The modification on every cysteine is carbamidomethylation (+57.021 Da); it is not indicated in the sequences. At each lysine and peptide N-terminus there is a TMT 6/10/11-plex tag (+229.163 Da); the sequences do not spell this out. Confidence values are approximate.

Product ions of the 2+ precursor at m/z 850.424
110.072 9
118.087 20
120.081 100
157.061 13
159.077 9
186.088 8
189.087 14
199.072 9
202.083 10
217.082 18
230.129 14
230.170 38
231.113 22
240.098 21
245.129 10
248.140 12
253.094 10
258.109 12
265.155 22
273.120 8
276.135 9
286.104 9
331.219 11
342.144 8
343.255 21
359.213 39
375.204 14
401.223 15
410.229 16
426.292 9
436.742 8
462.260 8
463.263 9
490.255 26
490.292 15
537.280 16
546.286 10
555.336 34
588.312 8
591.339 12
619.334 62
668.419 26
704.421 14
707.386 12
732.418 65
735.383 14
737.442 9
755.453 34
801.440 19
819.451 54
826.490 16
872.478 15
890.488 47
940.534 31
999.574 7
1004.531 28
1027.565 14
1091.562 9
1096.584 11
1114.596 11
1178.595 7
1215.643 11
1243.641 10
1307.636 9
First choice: LM[Oxidation]ELSANSSEQFV [99%]
Modified residues: oxidation on M2
Chemical formula: C70[13C]4H119N16[15N]O26S
Intensity explained: 73%
Bond coverage: 12 of 12
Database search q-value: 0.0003
Marked peaks:
110.072 9 ?
118.087 20 y1+
120.081 100 immonium F
157.061 13 ?
159.077 9 internal SA
186.088 8 internal AN
189.087 14 internal SE-CO
199.072 9 internal SE-H2O
202.083 10 internal NS
217.082 18 internal SE
230.129 14 ?
230.170 38 whole tag
231.113 22 ?
240.098 21 internal EQ-H2O
245.129 10 ?
248.140 12 internal QF-CO
253.094 10 ?
258.109 12 internal EQ
265.155 22 y2+
273.120 8 internal SAN
276.135 9 internal QF
286.104 9 ?
331.219 11 ?
342.144 8 ?
343.255 21 b1+
359.213 39 ?
375.204 14 y3-H2O+
401.223 15 ?
410.229 16 ?
426.292 9 b2-CH4SO+
436.742 8 ?
462.260 8 ?
463.263 9 ?
490.255 26 ?
490.292 15 b2+
537.280 16 ?
546.286 10 ?
555.336 34 b3-CH4SO+
588.312 8 ?
591.339 12 a3+
619.334 62 b3+
668.419 26 b4-CH4SO+
704.421 14 a4+
707.386 12 ?
732.418 65 b4+
735.383 14 ?
737.442 9 ?
755.453 34 b5-CH4SO+
801.440 19 b5-H2O+
819.451 54 b5+
826.490 16 b6-CH4SO+
872.478 15 b6-H2O+
890.488 47 b6+
940.534 31 b7-CH4SO+
999.574 7 ?
1004.531 28 b7+
1027.565 14 b8-CH4SO+
1091.562 9 b8+
1096.584 11 ?
1114.596 11 b9-CH4SO+
1178.595 7 b9+
1215.643 11 ?
1243.641 10 b10-CH4SO+
1307.636 9 b10+

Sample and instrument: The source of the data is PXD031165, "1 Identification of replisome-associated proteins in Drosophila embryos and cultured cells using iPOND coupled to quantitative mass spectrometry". Taxonomy: Drosophila melanogaster. Sample details: extract: iPOND streptavidin pull-down of EdU-labelled nascent chromatin; multiplexed conditions: EdU pulse and thymidine chase replicates. Digestion was done with trypsin. Ion dissociation was performed by HCD.